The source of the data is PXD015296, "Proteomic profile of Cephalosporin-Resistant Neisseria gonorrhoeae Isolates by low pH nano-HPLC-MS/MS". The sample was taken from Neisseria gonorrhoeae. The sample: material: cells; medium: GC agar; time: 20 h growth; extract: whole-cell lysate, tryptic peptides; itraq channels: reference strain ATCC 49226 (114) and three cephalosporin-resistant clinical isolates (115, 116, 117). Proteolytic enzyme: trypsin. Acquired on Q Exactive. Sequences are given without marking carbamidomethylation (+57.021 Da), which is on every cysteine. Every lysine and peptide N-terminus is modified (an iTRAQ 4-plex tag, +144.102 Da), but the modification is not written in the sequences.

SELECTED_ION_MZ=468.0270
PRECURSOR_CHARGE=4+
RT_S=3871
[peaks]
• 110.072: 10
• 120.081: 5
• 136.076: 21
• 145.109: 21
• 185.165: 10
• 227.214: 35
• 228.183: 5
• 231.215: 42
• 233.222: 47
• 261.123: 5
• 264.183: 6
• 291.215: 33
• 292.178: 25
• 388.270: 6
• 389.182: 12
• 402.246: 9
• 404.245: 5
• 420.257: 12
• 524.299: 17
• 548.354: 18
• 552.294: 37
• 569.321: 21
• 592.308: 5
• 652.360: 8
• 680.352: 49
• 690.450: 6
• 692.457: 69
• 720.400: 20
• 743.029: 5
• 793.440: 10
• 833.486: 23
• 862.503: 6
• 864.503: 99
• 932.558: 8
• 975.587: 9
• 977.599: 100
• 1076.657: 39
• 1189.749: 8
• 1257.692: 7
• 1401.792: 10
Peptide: FPYQIVIGDKEK
Match confidence: 0.99
Other candidates: n/a
PTMs: only the fixed ones; Calculated mass: 1868.0773 Da; Matched intensity: 55%; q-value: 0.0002; Species: Neisseria gonorrhoeae; Observed mass: 1868.079 Da; Stretches of unproven order: P2-Y3, V6-I7
Peak annotations: 120.08 imm(F); 136.08 imm(Y); 145.11 cleaved tag; 261.12 int(PY); 264.18 a1; 291.22 y1; 292.18 b1; 389.18 int(PYQ); 402.25 y2-H2O; 404.25 y4++; 420.26 y2; 524.30 a3; 552.29 b3; 652.36 a4; 680.35 b4; 692.46 y3; 793.44 b5; 864.50 y5; 1076.66 y7; 1189.75 y8